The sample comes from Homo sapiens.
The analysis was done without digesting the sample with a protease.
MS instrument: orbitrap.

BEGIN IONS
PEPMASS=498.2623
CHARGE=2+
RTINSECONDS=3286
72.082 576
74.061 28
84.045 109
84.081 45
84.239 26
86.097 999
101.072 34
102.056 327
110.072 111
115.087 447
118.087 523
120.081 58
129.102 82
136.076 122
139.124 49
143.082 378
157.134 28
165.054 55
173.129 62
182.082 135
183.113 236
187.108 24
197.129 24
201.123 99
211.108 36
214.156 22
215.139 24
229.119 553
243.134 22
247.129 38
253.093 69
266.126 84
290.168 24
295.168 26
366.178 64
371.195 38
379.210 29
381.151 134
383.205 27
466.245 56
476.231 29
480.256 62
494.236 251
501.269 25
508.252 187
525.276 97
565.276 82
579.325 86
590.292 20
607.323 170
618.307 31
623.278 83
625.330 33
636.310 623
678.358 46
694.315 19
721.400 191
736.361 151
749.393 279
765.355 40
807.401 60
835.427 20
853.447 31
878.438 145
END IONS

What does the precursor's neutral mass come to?
With 1.00728 as the proton mass, (m/z − 1.00728) × 2 = 994.510 Da.

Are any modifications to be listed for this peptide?
No modifications to list.

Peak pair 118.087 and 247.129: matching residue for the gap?
Difference 129.042, in line with glutamate (E) (residue mass 129.043).

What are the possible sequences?
1) AAIDHQIEV	99%

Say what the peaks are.
  118.09 y_1
  247.13 y_2
  625.33 y_5
  853.45 y_7
  143.08 b_2
  371.20 b_4
  508.25 b_5
  636.31 b_6
  749.39 b_7
  878.44 b_8
  229.12 y_2-H2O
  607.32 y_5-H2O
  835.43 y_7-H2O
  618.31 b_6-H2O
  115.09 a_2
  480.26 a_5
  721.40 a_7
  215.14 int(IE-CO)
  243.13 int(IE)
  253.09 int(DH)
  266.13 int(HQ)
  366.18 int(IDH)
  379.21 int(HQI)
  381.15 int(DHQ)
  494.24 int(IDHQ)
  72.08 imm V
  84.05 imm E-H2O
  86.10 imm L/I
  101.07 imm Q
  102.06 imm E
  110.07 imm H

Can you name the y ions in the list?
y1, y2, y5 and y7.